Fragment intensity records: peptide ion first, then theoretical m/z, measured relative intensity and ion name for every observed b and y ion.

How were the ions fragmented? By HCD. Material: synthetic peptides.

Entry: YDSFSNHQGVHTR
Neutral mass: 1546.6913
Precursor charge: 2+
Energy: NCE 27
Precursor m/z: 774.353
175.119 : 7.00 y1
276.167 : 12.00 y2
366.130 : 11.00 b3
413.226 : 30.00 y3
417.720 : 5.00 y7^2
518.258 : 17.00 y9^2
569.315 : 28.00 y5
591.792 : 13.00 y10^2
635.308 : 100.00 y11^2
692.821 : 13.00 y12^2
697.374 : 21.00 y6
834.433 : 21.00 y7
851.332 : 10.00 b7
948.476 : 11.00 y8
979.390 : 14.00 b8
1035.508 : 24.00 y9
1135.480 : 16.00 b10

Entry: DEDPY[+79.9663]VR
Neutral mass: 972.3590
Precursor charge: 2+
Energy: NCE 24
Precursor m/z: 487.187
175.119 : 4.00 y1
245.077 : 47.00 b2
307.639 : 39.99 y4^2
360.104 : 25.00 b3
365.152 : 23.00 y5^2
517.217 : 5.00 y3
614.270 : 100.00 y4
729.297 : 60.01 y5

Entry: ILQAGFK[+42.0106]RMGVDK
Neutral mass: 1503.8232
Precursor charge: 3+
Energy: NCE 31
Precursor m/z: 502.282
147.113 : 26.00 y1
227.175 : 28.00 b2
262.140 : 28.00 y2
353.189 : 1.00 y6^2
355.234 : 6.00 b3
361.208 : 2.00 y3
418.230 : 7.00 y4
438.242 : 8.00 y7^2
511.776 : 10.00 y8^2
540.287 : 43.99 y9^2
549.270 : 6.00 y5
575.805 : 100.00 y10^2
639.835 : 81.98 y11^2
696.377 : 71.00 y12^2
705.371 : 10.00 y6
875.477 : 14.00 y7
1022.545 : 8.00 y8
1079.567 : 25.00 y9
1150.604 : 20.00 y10

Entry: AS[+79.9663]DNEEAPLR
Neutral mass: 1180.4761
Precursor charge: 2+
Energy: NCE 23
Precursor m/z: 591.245
175.119 : 13.00 y1
239.043 : 8.00 b2
288.203 : 4.00 y2
385.256 : 100.00 y3
456.293 : 79.00 y4
585.336 : 75.98 y5
597.155 : 5.00 b5
714.378 : 28.00 y6
726.198 : 3.00 b6
828.421 : 14.00 y7
943.448 : 12.00 y8

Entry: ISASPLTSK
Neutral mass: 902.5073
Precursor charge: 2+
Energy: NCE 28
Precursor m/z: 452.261
147.113 : 3.00 y1
201.123 : 27.00 b2
234.145 : 3.00 y2
272.160 : 1.00 b3
273.168 : 2.00 y5^2
316.684 : 1.00 y6^2
335.193 : 9.00 y3
359.193 : 2.00 b4
448.277 : 1.00 y4
545.329 : 34.01 y5
632.361 : 22.00 y6
703.398 : 62.99 y7
790.430 : 100.00 y8

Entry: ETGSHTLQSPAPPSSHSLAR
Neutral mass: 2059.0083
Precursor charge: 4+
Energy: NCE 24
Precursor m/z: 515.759
231.098 : 1.00 b2
317.838 : 8.00 y9^3
373.868 : 29.00 y11^3
402.879 : 6.00 y12^3
427.728 : 5.00 y8^2
446.272 : 1.00 y4
471.220 : 2.00 b9^2
476.254 : 100.00 y9^2
511.773 : 10.00 y10^2
560.299 : 37.01 y11^2
603.815 : 17.00 y12^2
610.647 : 7.00 y18^3
667.844 : 1.00 y13^2
726.342 : 2.00 b7
854.448 : 3.00 y8
941.432 : 3.00 b9
951.501 : 3.00 y9

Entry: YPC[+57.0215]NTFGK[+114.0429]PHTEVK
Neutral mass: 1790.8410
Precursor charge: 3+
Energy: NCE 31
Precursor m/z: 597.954
147.113 : 39.79 y1
246.181 : 47.72 y2
261.123 : 17.05 b2
355.695 : 25.00 y6^2
375.224 : 3.41 y3
421.154 : 13.64 b3
476.271 : 17.05 y4
476.764 : 7.96 y7^2
505.275 : 12.50 y8^2
535.197 : 5.68 b4
578.809 : 13.64 y9^2
613.330 : 12.50 y5
629.333 : 10.23 y10^2
636.245 : 7.96 b5
686.354 : 21.59 y11^2
710.383 : 100.00 y6
766.370 : 48.86 y12^2
773.841 : 19.33 b12^2
783.313 : 4.55 b6
814.896 : 37.51 y13^2
823.375 : 10.23 b13^2
952.521 : 7.96 y7
1009.543 : 19.33 y8
1082.472 : 4.55 b8
1156.611 : 5.68 y9

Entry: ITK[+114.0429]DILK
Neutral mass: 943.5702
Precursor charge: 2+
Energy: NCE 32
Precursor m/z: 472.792
147.113 : 26.00 y1
215.139 : 26.00 b2
260.197 : 11.00 y2
343.198 : 1.00 b5^2
373.281 : 10.00 y3
416.250 : 13.00 y6^2
457.277 : 2.00 b3
488.308 : 17.00 y4
572.304 : 16.00 b4
685.388 : 15.00 b5
730.446 : 48.00 y5
798.472 : 2.00 b6
831.493 : 100.00 y6

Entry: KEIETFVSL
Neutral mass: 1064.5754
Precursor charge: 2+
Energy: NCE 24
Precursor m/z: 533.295
132.102 : 35.01 y1
219.134 : 91.02 y2
318.202 : 5.00 y3
371.229 : 3.00 b3
424.232 : 3.00 b7^2
467.748 : 14.00 b8^2
500.271 : 4.00 b4
566.318 : 2.00 y5
601.319 : 7.00 b5
748.388 : 36.01 b6
847.456 : 100.00 b7
934.488 : 34.01 b8

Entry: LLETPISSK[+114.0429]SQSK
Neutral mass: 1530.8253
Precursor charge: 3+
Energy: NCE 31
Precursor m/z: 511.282
147.113 : 4.00 y1
227.175 : 18.99 b2
234.145 : 6.00 y2
346.190 : 1.00 y5^2
356.218 : 3.00 b3
362.203 : 2.00 y3
389.706 : 3.00 y6^2
433.222 : 6.00 y7^2
449.235 : 13.00 y4
457.266 : 6.00 b4
489.764 : 3.00 y8^2
538.291 : 100.00 y9^2
554.318 : 5.00 b5
588.815 : 25.00 y10^2
653.336 : 5.00 y11^2
691.373 : 7.00 y5
709.878 : 5.00 y12^2
778.405 : 14.00 y6
865.437 : 48.00 y7
978.521 : 7.00 y8
1075.574 : 18.01 y9
1176.622 : 2.00 y10

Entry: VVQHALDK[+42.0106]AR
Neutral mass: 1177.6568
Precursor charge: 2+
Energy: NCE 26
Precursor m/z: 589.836
175.119 : 12.00 y1
199.144 : 18.01 b2
246.156 : 4.00 y2
327.203 : 28.00 b3
416.262 : 38.99 y3
426.738 : 77.00 y7^2
464.262 : 23.00 b4
490.767 : 75.98 y8^2
531.289 : 26.00 y4
535.299 : 26.00 b5
540.301 : 33.01 y9^2
644.373 : 47.00 y5
715.410 : 100.00 y6
763.410 : 23.00 b7
852.469 : 87.99 y7
980.527 : 28.00 y8

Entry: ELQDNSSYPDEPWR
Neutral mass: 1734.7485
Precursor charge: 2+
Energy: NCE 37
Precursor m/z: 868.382
175.119 : 25.00 y1
243.134 : 6.00 b2
361.198 : 4.00 y2
371.193 : 4.00 b3
458.251 : 89.99 y3
486.219 : 1.00 b4
587.294 : 93.02 y4
702.321 : 8.00 y5
799.373 : 100.00 y6
962.437 : 21.00 y7
1049.469 : 25.00 y8
1136.501 : 18.99 y9
1250.544 : 15.00 y10
1365.571 : 17.00 y11
1493.629 : 2.00 y12

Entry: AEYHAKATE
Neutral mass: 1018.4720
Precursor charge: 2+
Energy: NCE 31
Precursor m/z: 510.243
148.060 : 38.99 y1
201.087 : 54.00 b2
249.108 : 39.99 y2
320.145 : 7.00 y3
328.672 : 47.00 y6^2
364.150 : 4.00 b3
386.193 : 5.00 b7^2
410.203 : 100.00 y7^2
436.717 : 33.01 b8^2
448.240 : 21.00 y4
474.725 : 12.00 y8^2
519.277 : 54.98 y5
572.246 : 17.00 b5
656.336 : 52.00 y6
700.341 : 14.00 b6
771.378 : 20.00 b7
819.400 : 31.01 y7
872.426 : 10.00 b8

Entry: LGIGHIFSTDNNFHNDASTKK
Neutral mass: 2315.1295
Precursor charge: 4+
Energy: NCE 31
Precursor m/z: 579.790
147.113 : 36.01 y1
171.113 : 29.00 b2
239.642 : 2.00 b5^2
275.208 : 9.00 y2
296.184 : 2.00 b6^2
376.255 : 5.00 y3
450.730 : 11.00 y8^2
463.287 : 6.00 y4
478.277 : 43.99 b5
521.272 : 2.00 b10^2
524.265 : 8.00 y9^2
534.325 : 18.01 y5
578.293 : 2.00 b11^2
581.286 : 8.00 y10^2
635.315 : 4.00 b12^2
638.307 : 21.00 y11^2
649.352 : 7.00 y6
659.313 : 18.99 y17^3
678.321 : 27.00 y18^3
681.317 : 3.00 b19^3
695.821 : 17.00 y12^2
716.015 : 16.00 y19^3
724.015 : 5.00 b20^3
735.022 : 100.00 y20^3
746.345 : 20.00 y13^2
763.394 : 25.00 y7
789.861 : 27.00 y14^2
834.400 : 2.00 b15^2
863.395 : 52.98 y15^2
891.913 : 2.00 b16^2
900.453 : 20.00 y8
919.937 : 25.00 y16^2
927.432 : 2.00 b17^2
988.466 : 3.00 y17^2
1016.977 : 4.00 y18^2
1047.522 : 5.00 y9
1275.608 : 3.00 y11
1390.635 : 2.00 y12